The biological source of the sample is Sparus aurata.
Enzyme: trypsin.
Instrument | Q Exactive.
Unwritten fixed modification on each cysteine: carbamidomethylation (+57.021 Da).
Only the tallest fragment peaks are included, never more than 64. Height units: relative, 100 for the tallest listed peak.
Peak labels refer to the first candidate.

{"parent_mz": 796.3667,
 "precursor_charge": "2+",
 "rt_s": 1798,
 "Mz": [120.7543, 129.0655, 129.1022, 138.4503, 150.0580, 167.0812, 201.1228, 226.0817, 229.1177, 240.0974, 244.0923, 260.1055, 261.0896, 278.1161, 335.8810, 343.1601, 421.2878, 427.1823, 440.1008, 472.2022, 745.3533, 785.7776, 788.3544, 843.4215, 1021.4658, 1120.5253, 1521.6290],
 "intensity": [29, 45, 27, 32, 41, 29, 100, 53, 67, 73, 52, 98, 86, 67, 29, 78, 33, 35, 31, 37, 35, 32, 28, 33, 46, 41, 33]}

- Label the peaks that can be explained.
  {"y1+ +M": 150.0580, "y2+ +Q": 278.1161, "y8+": 1021.4658, "y9+ +V": 1120.5253, "b2+ +VE": 229.1177, "b3+ +N": 343.1601, "b4+ +E": 472.2022, "y2-H2O+": 260.1055, "y2-NH3+": 261.0896, "a2+": 201.1228, "internal-EN-H2O": 226.0817, "internal-EN": 244.0923}

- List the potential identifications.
  VENEVTKQEEQQM
How sure: secure, 99%
Other candidates: none

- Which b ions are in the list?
  b2, b3 and b4.

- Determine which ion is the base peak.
  m/z 201.1228 corresponds to a2+, i.e. the first 2 residues (VE), charge 1+, minus CO.

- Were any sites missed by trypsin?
  Total missed: 1 (after K7).

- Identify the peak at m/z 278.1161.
  mz=278.1161; ion=y2+; description=the last 2 residues (QM), charge 1+